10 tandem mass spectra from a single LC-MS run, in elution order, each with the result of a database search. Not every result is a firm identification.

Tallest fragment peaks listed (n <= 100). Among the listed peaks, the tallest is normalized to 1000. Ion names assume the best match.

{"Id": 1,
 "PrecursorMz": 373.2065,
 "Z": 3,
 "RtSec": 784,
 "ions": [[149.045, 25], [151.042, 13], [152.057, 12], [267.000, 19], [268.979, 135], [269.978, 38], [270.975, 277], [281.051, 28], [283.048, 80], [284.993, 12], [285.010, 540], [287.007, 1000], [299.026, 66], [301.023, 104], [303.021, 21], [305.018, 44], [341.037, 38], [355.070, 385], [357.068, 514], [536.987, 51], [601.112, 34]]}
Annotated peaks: no assignments
Ranked matches: no confident match
Precursor neutral mass: 1116.598 Da

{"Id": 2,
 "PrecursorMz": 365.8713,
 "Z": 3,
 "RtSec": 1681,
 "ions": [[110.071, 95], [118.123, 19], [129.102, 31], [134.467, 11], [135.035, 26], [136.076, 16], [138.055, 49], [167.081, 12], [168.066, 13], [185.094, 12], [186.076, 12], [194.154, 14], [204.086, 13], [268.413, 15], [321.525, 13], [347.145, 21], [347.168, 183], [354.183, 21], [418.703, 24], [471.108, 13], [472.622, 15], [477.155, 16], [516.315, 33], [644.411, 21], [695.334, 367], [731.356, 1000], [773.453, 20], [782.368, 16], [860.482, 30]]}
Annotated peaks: no assignments
Ranked matches: no confident match
Precursor neutral mass: 1094.592 Da

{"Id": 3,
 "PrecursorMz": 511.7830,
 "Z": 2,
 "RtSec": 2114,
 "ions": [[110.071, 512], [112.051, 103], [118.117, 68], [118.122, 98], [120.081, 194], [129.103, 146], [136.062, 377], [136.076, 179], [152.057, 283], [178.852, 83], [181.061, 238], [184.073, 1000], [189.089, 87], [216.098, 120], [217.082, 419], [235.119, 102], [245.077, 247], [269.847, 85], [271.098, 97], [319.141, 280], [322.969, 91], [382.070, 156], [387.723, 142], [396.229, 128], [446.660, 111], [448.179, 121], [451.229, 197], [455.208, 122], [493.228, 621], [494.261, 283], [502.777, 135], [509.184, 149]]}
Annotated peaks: no assignments
Ranked matches: unassigned
Precursor neutral mass: 1021.551 Da

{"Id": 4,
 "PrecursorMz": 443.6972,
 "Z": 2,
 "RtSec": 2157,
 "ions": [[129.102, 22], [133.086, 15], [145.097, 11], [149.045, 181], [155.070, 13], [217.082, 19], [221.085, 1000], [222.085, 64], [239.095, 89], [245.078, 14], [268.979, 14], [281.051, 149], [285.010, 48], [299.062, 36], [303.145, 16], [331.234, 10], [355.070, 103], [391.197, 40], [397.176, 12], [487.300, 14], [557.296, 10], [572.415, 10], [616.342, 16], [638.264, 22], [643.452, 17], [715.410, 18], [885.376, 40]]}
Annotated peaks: no assignments
Ranked matches: not identified
Precursor neutral mass: 885.380 Da

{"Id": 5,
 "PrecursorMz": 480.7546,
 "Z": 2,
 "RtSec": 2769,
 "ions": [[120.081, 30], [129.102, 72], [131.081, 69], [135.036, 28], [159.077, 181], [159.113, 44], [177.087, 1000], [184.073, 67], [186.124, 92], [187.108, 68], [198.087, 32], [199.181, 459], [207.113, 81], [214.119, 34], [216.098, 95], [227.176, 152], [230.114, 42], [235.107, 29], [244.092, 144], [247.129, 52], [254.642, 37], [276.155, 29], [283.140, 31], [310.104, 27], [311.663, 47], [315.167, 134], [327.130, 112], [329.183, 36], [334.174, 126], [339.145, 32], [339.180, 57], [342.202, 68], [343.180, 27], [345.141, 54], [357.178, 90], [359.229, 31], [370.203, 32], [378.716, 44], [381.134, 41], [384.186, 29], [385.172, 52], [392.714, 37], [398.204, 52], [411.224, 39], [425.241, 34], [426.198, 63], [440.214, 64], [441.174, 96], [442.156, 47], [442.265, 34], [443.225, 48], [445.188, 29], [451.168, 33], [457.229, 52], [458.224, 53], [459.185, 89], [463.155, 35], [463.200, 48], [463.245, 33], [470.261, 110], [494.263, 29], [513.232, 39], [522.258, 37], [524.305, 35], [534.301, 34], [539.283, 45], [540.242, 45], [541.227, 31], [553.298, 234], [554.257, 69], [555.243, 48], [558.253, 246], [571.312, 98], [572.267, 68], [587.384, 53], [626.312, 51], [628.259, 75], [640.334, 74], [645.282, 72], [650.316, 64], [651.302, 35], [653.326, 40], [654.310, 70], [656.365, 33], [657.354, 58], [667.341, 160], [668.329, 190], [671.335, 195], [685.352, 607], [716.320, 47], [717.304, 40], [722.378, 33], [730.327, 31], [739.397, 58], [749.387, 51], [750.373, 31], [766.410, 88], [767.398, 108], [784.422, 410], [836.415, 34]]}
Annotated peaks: 159.08 y2-H2O | 159.11 internal VS-CO | 177.09 y2 | 186.12 internal NV-CO | 187.11 internal VS | 198.09 internal TN-H2O | 199.18 a2 | 214.12 internal NV | 216.10 internal TN | 227.18 b2 | 230.11 internal QT | 244.09 internal DQ | 276.16 y3 | 315.17 internal TNV | 327.13 internal DQT-H2O | 342.20 b3 | 345.14 internal DQT | 357.18 internal LDQ | 442.27 a4 | 443.23 internal QTNV | 458.22 internal LDQT | 459.19 internal DQTN | 470.26 b4 | 553.30 b5-H2O | 571.31 b5 | 657.35 a6 | 667.34 b6-H2O | 668.33 b6-NH3 | 685.35 b6 | 716.32 y7-H2O | 717.30 y7-NH3 | 766.41 b7-H2O | 767.40 b7-NH3 | 784.42 b7
Ranked matches: {"ILDQTNVSA": "95%"}
Molecular formula: C40H69N11O16
Theoretical neutral mass: 959.4924 Da
Precursor mass error: +2.4 ppm
Bond coverage: 6 of 8
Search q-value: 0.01
Precursor neutral mass: 959.495 Da
Residues the ladder does not order: S8-A9

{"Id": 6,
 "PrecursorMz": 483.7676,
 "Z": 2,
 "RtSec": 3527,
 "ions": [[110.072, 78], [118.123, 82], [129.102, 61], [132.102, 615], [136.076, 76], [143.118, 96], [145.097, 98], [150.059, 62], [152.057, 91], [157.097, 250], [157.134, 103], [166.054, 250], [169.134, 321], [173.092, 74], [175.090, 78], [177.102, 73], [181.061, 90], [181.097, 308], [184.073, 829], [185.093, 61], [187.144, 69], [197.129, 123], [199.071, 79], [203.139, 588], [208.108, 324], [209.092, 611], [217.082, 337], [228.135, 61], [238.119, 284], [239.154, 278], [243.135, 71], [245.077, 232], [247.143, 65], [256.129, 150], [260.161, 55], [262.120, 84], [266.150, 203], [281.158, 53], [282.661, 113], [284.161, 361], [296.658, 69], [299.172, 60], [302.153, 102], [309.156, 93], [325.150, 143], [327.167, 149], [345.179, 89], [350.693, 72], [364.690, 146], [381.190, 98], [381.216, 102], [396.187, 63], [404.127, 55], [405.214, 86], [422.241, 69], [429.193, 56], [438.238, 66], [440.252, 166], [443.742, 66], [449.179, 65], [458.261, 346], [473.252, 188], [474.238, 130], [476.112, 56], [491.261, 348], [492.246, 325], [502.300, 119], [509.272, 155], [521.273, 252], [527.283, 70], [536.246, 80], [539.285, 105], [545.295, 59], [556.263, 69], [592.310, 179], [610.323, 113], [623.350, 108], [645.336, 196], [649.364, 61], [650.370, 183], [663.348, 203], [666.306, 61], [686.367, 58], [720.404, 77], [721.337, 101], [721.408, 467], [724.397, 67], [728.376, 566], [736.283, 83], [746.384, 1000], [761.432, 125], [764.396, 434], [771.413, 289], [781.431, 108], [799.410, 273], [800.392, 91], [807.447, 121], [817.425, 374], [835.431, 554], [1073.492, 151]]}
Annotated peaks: 132.10 y1 | 203.14 y2 | 208.11 b2-H2O | 209.09 b2-NH3 | 238.12 internal PGT-H2O | 256.13 internal PGT | 266.15 internal PVS-H2O | 284.16 internal PVS | 327.17 internal PGTA | 381.22 internal PPVS | 405.21 b4-NH3 | 422.24 b4 | 438.24 internal PVSPG | 440.25 y5-H2O | 458.26 y5 | 491.26 b5-H2O | 492.25 b5-NH3 | 509.27 b5 | 527.28 y6-H2O | 539.29 internal PVSPGT | 545.30 y6 | 645.34 b7-H2O | 663.35 b7 | 746.38 b8-H2O | 764.40 b8 | 817.43 b9-H2O | 835.43 b9
Ranked matches: {"QPPVSPGTAL": "90%"}
Molecular formula: C43H71N11O14
Theoretical neutral mass: 965.5182 Da
Precursor mass error: +2.5 ppm
Bond coverage: 5 of 9
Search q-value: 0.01
Precursor neutral mass: 965.521 Da
Residues the ladder does not order: Q1-V4, P6-G7

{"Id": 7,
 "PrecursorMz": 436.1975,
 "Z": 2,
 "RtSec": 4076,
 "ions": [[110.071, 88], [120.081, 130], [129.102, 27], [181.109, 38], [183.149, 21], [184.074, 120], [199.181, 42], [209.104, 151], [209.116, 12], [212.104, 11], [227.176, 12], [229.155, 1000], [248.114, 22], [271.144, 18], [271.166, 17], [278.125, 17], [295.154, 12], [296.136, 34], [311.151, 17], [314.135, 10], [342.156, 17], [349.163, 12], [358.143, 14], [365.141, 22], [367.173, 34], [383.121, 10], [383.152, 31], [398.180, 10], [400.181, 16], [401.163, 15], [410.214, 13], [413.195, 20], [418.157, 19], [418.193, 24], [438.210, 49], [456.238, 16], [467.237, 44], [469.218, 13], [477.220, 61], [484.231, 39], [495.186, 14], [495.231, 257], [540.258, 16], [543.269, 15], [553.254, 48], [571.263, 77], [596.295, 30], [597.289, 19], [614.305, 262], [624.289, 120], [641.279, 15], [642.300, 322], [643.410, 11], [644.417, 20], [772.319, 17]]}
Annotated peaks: no assignments
Ranked matches: no peptide assigned
Precursor neutral mass: 870.380 Da
Some peaks fit a peptide that may have been co-isolated: HASAAGFPL, 2+, precursor 435.73. Ions: 209.10 b2 | 229.16 y2 | 296.14 b3 | 367.17 b4 | 438.21 b5 | 495.23 b6 | 642.30 b7

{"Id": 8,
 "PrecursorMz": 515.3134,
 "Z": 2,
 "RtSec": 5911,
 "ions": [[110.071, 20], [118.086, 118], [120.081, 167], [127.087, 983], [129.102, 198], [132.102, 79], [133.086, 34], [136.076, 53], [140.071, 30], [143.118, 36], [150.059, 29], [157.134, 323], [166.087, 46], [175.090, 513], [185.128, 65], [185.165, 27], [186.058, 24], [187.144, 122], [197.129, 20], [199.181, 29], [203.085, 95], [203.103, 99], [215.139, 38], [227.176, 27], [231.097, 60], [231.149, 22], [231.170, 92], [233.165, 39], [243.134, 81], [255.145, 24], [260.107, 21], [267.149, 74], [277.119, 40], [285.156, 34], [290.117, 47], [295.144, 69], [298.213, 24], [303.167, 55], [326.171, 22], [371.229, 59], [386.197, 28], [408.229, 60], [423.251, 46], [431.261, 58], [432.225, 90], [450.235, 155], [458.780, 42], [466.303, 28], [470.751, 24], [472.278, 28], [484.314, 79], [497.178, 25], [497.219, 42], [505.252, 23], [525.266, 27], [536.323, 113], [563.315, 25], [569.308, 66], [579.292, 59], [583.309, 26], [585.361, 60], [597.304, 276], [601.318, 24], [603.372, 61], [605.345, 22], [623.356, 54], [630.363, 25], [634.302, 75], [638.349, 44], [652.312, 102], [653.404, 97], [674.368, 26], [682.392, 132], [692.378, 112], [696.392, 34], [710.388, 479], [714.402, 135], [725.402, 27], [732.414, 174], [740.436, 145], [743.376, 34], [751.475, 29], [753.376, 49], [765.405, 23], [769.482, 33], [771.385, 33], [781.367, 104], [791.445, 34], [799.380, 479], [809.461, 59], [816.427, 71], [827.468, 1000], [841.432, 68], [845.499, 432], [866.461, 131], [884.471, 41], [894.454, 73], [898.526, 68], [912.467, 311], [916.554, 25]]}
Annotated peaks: 132.10 y1 | 157.13 a2 | 185.13 b2 | 243.13 y2-H2O | 298.21 b3 | 423.25 y7^2+ | 585.36 y5-H2O | 603.37 y5 | 714.40 y6-H2O | 732.41 y6 | 751.48 b7-H2O | 769.48 b7 | 845.50 y7 | 898.53 b8
Ranked matches: {"ALLEKLTEL": "85%"}
Molecular formula: C47H84N10O15
Theoretical neutral mass: 1028.6118 Da
Precursor mass error: +0.5 ppm
Bond coverage: 5 of 8
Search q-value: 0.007
Precursor neutral mass: 1028.612 Da
Residues the ladder does not order: A1-L2, K5-T7
Probable second peptide in the scan: AMSSKFFLV, 2+, precursor 515.28. Ions: 118.09 y1 | 203.09 b2 | 231.17 y2 | 290.12 b3 | 652.31 b6 | 653.40 y5 | 740.44 y6 | 799.38 b7 | 827.47 y7 | 912.47 b8

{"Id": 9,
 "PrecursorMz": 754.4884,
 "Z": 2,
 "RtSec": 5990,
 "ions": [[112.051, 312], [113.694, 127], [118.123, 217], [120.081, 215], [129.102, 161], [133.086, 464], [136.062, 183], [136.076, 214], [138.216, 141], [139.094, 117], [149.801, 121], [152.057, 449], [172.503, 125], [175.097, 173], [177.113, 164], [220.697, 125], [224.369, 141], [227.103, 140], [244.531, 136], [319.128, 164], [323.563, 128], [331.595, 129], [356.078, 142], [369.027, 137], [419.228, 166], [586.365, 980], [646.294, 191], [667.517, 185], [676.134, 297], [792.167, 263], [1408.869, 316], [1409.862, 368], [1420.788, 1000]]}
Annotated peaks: no assignments
Ranked matches: unassigned
Precursor neutral mass: 1506.962 Da

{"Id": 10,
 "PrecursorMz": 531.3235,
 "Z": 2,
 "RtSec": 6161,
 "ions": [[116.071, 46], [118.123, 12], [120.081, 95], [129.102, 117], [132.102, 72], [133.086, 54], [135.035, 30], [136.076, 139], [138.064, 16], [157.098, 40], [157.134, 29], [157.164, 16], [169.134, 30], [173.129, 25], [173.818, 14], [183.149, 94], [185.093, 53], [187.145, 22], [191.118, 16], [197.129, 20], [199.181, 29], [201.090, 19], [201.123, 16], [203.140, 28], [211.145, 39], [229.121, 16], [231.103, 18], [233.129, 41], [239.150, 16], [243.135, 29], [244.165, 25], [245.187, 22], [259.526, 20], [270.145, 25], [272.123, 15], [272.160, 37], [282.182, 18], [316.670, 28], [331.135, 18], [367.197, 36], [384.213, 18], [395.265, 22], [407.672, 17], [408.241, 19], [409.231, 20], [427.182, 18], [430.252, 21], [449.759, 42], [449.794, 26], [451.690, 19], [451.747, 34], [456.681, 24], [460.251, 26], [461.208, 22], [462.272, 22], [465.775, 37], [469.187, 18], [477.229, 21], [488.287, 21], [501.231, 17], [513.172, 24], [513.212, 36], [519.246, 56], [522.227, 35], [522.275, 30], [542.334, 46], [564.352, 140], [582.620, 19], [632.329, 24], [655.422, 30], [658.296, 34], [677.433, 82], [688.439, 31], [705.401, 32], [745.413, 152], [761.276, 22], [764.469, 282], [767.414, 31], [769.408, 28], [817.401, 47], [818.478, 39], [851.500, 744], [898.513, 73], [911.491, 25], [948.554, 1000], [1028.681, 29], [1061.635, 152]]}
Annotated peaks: 132.10 y1 | 136.08 imm(Y) | 157.10 internal PS-CO | 173.13 internal SI-CO | 183.15 a2 | 185.09 internal PS | 201.12 internal SI | 211.15 b2 | 245.19 y2 | 272.12 internal PSS | 367.20 b4-H2O | 409.23 b7^2+ | 465.78 b8^2+ | 564.35 y4 | 677.43 y5 | 764.47 y6 | 851.50 y7 | 948.55 y8 | 1061.64 parent
Ranked matches: {"LPSSIYRLL": "98%"}
Molecular formula: C50H84N12O13
Theoretical neutral mass: 1060.6281 Da
Precursor mass error: +4.1 ppm
Bond coverage: 7 of 8
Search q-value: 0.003
Precursor neutral mass: 1060.632 Da
Residues the ladder does not order: Y6-R7

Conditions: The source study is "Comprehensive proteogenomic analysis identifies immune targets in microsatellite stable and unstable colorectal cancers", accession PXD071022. Derived from Homo sapiens. Recorded for this sample: material: primary tumor tissue (rectum); clinical group: rectum adenocarcinoma; extract: HLA class I peptides (W6/32 immunoprecipitation). Protease: none. Data acquired on Orbitrap Ascend.